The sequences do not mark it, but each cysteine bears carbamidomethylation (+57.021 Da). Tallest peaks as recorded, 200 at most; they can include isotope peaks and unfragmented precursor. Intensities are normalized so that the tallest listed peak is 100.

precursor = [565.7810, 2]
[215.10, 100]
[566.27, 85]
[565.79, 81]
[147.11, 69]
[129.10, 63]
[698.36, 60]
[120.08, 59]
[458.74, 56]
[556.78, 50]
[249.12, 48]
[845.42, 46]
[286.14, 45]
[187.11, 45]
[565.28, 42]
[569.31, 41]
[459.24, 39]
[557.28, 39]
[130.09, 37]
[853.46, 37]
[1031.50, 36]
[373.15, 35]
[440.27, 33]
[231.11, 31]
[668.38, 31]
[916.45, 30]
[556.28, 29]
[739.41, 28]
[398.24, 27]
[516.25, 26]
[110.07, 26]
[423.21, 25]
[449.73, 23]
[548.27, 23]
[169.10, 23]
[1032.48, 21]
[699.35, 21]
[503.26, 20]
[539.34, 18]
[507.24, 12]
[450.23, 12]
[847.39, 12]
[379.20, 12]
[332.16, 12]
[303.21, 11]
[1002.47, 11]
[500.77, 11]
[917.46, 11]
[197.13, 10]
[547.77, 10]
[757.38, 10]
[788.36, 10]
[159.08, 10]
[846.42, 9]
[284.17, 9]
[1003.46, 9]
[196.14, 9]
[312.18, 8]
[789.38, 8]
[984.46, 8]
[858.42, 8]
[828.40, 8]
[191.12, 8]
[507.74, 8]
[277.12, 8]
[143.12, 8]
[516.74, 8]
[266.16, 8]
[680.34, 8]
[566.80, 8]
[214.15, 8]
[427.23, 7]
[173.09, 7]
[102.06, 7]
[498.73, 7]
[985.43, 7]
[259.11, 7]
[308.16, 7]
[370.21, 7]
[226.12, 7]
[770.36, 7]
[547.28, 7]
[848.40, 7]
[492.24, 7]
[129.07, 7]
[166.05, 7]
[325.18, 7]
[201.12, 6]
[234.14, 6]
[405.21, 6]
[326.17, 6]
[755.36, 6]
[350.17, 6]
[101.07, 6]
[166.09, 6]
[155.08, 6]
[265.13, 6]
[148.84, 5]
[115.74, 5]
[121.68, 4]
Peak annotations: 147.11 -> y1 | 284.17 -> y2 | 440.27 -> y3 | 569.31 -> y4 | 698.36 -> y5 | 845.42 -> y6 | 423.21 -> y6++ | 916.45 -> y7 | 458.74 -> y7++ | 1031.50 -> y8 | 516.25 -> y8++ | 215.10 -> b2 | 286.14 -> b3 | 847.39 -> b7 | 984.46 -> b8 | 129.10 -> y1-H2O | 130.09 -> y1-NH3 | 266.16 -> y2-H2O | 680.34 -> y5-H2O | 828.40 -> y6-NH3 | 449.73 -> y7-H2O++ | 507.24 -> y8-H2O++ | 187.11 -> a2 | 556.78 -> prec-H2O++ | 565.79 -> prec++ | 249.12 -> internal FE-CO | 259.11 -> internal FE-H2O | 277.12 -> internal FE | 102.06 -> imm. E | 110.07 -> imm. H | 120.08 -> imm. F | 450.23 -> y7-H2O++ isotope | 459.24 -> y7++ isotope | 516.74 -> y8++ isotope | 557.28 -> prec-H2O++ isotope | 846.42 -> y6 isotope | 848.40 -> b7 isotope | 917.46 -> y7 isotope
Putative peptide: VDAFEERHK (confidence 90%)
Calculated monoisotopic mass: 1129.5516 Da
Precursor error: -3.7 ppm
Explained intensity: 60%
Bond coverage: 8 of 8
Protein: Thiopurine S-methyltransferase (TPMT, P51580)
Position in protein: 220-228
Residues whose order the peaks leave open: none

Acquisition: The material is from Homo sapiens. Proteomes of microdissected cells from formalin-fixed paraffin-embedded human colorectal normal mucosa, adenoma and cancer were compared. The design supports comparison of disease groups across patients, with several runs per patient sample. The sample: material: colorectal tissue, microdissected cells (FFPE); clinical group: adenoma. The digestion used trypsin. Fragmentation by HCD.